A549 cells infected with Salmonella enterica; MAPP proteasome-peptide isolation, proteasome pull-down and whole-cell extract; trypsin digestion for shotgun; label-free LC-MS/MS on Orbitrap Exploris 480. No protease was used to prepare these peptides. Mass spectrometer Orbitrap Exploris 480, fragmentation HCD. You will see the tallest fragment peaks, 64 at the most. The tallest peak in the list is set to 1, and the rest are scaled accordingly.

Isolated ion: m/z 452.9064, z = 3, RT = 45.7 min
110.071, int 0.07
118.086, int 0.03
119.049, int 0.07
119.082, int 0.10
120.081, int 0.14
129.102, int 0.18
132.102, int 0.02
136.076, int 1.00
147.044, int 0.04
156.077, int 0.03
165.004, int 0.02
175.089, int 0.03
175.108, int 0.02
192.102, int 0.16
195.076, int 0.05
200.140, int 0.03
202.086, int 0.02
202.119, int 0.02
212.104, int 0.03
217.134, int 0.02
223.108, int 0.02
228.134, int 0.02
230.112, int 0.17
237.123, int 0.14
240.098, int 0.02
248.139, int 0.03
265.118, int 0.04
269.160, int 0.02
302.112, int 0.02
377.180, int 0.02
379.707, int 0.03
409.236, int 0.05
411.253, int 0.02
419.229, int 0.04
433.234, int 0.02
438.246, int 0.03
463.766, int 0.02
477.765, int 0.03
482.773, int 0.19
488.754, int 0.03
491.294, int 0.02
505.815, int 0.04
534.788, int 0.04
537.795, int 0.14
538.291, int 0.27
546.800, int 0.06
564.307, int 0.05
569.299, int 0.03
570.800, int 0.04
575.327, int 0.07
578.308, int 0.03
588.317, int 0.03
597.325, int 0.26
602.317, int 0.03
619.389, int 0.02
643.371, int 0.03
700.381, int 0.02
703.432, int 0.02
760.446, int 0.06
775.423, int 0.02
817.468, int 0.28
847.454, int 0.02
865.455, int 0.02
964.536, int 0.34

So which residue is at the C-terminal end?
The residue is valine (V).

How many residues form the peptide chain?
Residues: 12.

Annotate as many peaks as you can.
118.09 = y1+, 175.11 = y2+, 419.23 = y4+, 575.33 = y5+, 703.43 = y6+, 760.45 = y7+, 817.47 = y8+, 409.24 = y8++, 964.54 = y9+, 482.77 = y9++, 546.80 = y10++, 597.33 = y11++, 265.12 = b2+, 538.29 = y10-NH3++, 588.32 = y11-H2O++, 237.12 = a2+, 202.12 = internal TQ-CO, 212.10 = internal TQ-H2O, 230.11 = internal TQ, 377.18 = internal TQF, 120.08 = Imm-F, 136.08 = Imm-Y

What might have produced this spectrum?
- YTQFGGKRPFGV: 99%

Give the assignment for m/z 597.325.
For m/z 597.325, the assignment is y11++: the last 11 residues (TQFGGKRPFGV), charge 2+.

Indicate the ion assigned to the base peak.
At m/z 136.076: Imm-Y, corresponding to the immonium ion of tyrosine.

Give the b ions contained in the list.
b2.

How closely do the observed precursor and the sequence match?
Error in ppm: -0.9 (calculated m/z 452.9068).